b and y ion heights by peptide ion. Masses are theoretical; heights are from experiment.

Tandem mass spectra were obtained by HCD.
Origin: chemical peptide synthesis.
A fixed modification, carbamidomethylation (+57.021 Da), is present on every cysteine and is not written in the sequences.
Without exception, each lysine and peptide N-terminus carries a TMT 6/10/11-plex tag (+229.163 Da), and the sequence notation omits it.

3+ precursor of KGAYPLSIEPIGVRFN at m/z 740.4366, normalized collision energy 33
1. 133.06 / 1 y_1+
2. 280.13 / 3 y_2+
3. 294.22 / 3 b_1++
4. 322.73 / 2 b_2++
5. 358.25 / 30 b_3++
6. 401.73 / 14 y_7++
7. 436.23 / 5 y_3+
8. 439.78 / 97 b_4++
9. 488.31 / 20 b_5++
10. 535.30 / 2 y_4+
11. 544.85 / 58 b_6++
12. 587.43 / 4 b_1+
13. 588.36 / 85 b_7++
14. 592.32 / 16 y_5+
15. 644.91 / 28 b_8++
16. 671.38 / 4 y_12++
17. 705.40 / 8 y_6+
18. 709.43 / 100 b_9++
19. 715.49 / 12 b_3+
20. 752.91 / 1 y_13++
21. 757.95 / 6 b_10++
22. 802.46 / 84 y_7+
23. 814.49 / 4 b_11++
24. 843.01 / 3 b_12++
25. 878.55 / 23 b_4+
26. 892.54 / 1 b_13++
27. 931.50 / 22 y_8+
28. 1044.58 / 10 y_9+
29. 1088.69 / 3 b_6+
30. 1131.62 / 20 y_10+
31. 1175.72 / 4 b_7+
32. 1244.70 / 4 y_11+
33. 1288.80 / 2 b_8+
34. 1341.75 / 12 y_12+
35. 1417.85 / 4 b_9+
36. 1504.82 / 1 y_13+

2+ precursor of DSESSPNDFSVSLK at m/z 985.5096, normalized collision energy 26
1. 345.20 / 50 b_1+
2. 376.28 / 72 y_1+
3. 432.23 / 12 b_2+
4. 489.36 / 25 y_2+
5. 561.27 / 48 b_3+
6. 576.39 / 69 y_3+
7. 618.35 / 3 y_9++
8. 648.30 / 34 b_4+
9. 661.86 / 1 y_10++
10. 675.46 / 17 y_4+
11. 735.34 / 80 b_5+
12. 762.49 / 27 y_5+
13. 813.41 / 2 y_13++
14. 832.39 / 1 b_6+
15. 909.56 / 100 y_6+
16. 946.43 / 8 b_7+
17. 1024.59 / 8 y_7+
18. 1061.46 / 89 b_8+
19. 1208.53 / 12 b_9+
20. 1235.68 / 45 y_9+
21. 1295.56 / 9 b_10+
22. 1322.72 / 13 y_10+
23. 1394.63 / 17 b_11+
24. 1409.75 / 16 y_11+
25. 1481.66 / 7 b_12+
26. 1594.74 / 9 b_13+
27. 1625.82 / 12 y_13+

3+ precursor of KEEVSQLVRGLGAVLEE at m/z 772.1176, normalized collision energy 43
1. 148.06 / 20 y_1+
2. 277.10 / 6 y_2+
3. 294.22 / 6 b_1++
4. 358.74 / 16 b_2++
5. 423.26 / 41 b_3++
6. 472.79 / 13 b_4++
7. 516.31 / 10 b_5++
8. 580.34 / 45 b_6++
9. 587.43 / 12 b_1+
10. 636.88 / 42 b_7++
11. 686.42 / 25 b_8++
12. 716.47 / 5 b_2+
13. 764.47 / 13 b_9++
14. 845.51 / 9 b_3+
15. 849.52 / 6 b_11++
16. 878.03 / 55 b_12++
17. 913.55 / 100 b_13++
18. 944.58 / 5 b_4+
19. 963.08 / 29 b_14++
20. 1031.61 / 6 b_5+
21. 1159.67 / 5 b_6+
22. 1272.76 / 5 b_7+
23. 1370.76 / 6 y_13+

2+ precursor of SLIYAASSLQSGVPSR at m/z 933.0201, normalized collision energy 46
1. 175.12 / 30 y_1+
2. 262.15 / 3 y_2+
3. 317.20 / 100 b_1+
4. 359.20 / 22 y_3+
5. 430.29 / 74 b_2+
6. 458.27 / 4 y_4+
7. 515.29 / 7 y_5+
8. 543.37 / 48 b_3+
9. 602.33 / 6 y_6+
10. 706.43 / 30 b_4+
11. 730.38 / 3 y_7+
12. 777.47 / 19 b_5+
13. 843.47 / 3 y_8+
14. 848.51 / 10 b_6+
15. 930.50 / 2 y_9+
16. 935.54 / 5 b_7+
17. 1017.53 / 4 y_10+
18. 1022.57 / 2 b_8+
19. 1088.57 / 3 y_11+
20. 1159.61 / 4 y_12+
21. 1322.67 / 4 y_13+
22. 1435.75 / 1 y_14+

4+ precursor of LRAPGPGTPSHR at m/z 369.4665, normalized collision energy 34
1. 156.59 / 2 y_2++
2. 175.12 / 41 y_1+
3. 248.63 / 25 y_4++
4. 250.18 / 4 b_2++
5. 285.70 / 5 b_3++
6. 312.18 / 15 y_2+
7. 334.23 / 2 b_4++
8. 343.25 / 2 b_1+
9. 362.74 / 100 b_5++
10. 399.21 / 59 y_3+
11. 411.26 / 11 b_6++
12. 439.77 / 88 b_7++
13. 490.30 / 17 b_8++
14. 496.26 / 53 y_4+
15. 499.36 / 1 b_2+
16. 597.31 / 1 y_5+
17. 724.47 / 3 b_5+
18. 878.54 / 1 b_7+